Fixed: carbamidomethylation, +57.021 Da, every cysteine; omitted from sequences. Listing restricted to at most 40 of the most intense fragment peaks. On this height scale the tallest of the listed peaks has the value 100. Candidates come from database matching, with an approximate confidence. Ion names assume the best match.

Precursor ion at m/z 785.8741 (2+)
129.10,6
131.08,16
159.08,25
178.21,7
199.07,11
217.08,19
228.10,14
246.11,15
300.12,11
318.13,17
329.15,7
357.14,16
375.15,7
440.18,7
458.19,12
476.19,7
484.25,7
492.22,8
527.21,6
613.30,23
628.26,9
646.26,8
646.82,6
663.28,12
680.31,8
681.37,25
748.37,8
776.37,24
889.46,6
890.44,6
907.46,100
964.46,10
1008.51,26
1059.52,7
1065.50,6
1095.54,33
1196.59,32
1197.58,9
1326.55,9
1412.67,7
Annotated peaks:
a2	131.08
b2	159.08
SE-H2O internal	199.07
SE internal	217.08
b3-H2O	228.10
b3	246.11
SET-H2O internal	300.12
SET internal	318.13
b4-H2O	357.14
b4	375.15
b5-H2O	458.19
b5	476.19
PEHQ internal	492.22
b7-H2O	646.26
y7	681.37
y9-H2O	889.46
y9-NH3	890.44
y9	907.46
y10	1008.51
y11	1095.54
y12	1196.59
y12 isotope	1197.58
b14	1326.55
y14	1412.67
Candidate peptides:
  SASETSTPEHQGGGLL, confident
Formula: C64H103N19O27 | Calculated monoisotopic mass: 1569.7271 Da | Intensity explained: 74% | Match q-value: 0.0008 | Observed mass: 1569.734 Da

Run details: Precursors were fragmented using HCD; instrument: Orbitrap Fusion ETD. Origin: chemical peptide synthesis.